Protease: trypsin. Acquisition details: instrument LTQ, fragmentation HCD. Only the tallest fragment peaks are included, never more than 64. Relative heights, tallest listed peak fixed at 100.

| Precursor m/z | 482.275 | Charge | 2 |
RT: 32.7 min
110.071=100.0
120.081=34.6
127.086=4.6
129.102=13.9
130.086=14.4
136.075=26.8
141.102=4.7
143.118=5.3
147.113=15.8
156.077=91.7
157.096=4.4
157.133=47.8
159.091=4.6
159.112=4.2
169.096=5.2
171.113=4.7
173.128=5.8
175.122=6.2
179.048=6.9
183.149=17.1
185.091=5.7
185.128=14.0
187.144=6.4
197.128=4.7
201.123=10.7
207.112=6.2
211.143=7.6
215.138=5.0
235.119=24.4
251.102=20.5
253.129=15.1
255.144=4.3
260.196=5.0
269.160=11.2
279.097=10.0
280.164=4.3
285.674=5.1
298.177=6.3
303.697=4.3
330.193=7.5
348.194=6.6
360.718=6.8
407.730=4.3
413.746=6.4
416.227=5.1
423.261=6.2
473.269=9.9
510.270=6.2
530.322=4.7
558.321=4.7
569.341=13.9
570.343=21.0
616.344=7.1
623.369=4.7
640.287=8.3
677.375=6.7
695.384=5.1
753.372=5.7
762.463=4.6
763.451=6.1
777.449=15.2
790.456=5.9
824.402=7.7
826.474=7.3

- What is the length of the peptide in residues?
  Peptide length = 8 residues.

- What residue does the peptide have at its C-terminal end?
  That is histidine (H).

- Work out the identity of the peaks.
  Imm-H: 110.07
Imm-F: 120.08
y1: 156.08
IS-CO internal: 173.13
PI-CO internal: 183.15
IS internal: 201.12
PI internal: 211.14
b2: 235.12
y2: 269.16
PIS-H2O internal: 280.16
PIS internal: 298.18
b3-H2O: 330.19
b6(2+): 348.19
y7(2+): 413.75
y3: 416.23
prec-H2O(2+): 473.27
y5: 616.34
b6-H2O: 677.38
b6: 695.38
b7-H2O: 790.46
y7: 826.47

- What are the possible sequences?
  HPISIFLH
Match probability: 99%

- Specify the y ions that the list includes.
  y1, y2, y3, y5 and y7.

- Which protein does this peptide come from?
  AmmeMemoRadiSam system protein B (At2g25280, Q9SIR5), residues 243 to 250 (not unique: other genes encoding it, 1).